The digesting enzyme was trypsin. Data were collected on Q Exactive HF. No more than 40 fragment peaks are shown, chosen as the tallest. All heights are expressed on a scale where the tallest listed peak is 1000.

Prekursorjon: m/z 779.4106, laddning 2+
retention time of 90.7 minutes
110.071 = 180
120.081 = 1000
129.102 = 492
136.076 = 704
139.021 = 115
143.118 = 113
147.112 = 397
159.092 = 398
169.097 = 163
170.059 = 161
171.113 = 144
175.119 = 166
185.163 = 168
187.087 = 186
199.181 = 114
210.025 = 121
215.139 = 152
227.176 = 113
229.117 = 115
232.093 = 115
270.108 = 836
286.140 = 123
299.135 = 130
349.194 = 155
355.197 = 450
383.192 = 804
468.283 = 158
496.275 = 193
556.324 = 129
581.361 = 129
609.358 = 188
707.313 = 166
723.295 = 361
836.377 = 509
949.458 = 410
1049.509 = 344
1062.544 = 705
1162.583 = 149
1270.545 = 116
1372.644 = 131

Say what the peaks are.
[(147.112, "y1"), (349.194, "y3"), (723.295, "y7"), (836.377, "y8"), (949.458, "y9"), (1062.544, "y10"), (270.108, "b3"), (383.192, "b4"), (496.275, "b5"), (609.358, "b6"), (129.102, "y1-H2O"), (355.197, "a4"), (468.283, "a5"), (581.361, "a6"), (199.181, "int. LI-CO"), (227.176, "int. LI"), (229.117, "int. DL"), (286.140, "int. GDL")]

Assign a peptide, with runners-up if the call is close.
PGDLILILSGDDAMK
P(correct): 99%
Alternatives: nothing close

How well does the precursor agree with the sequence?
That is an error of -3.4 ppm, since the calculated m/z is 779.4133.

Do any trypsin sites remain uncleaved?
No, none.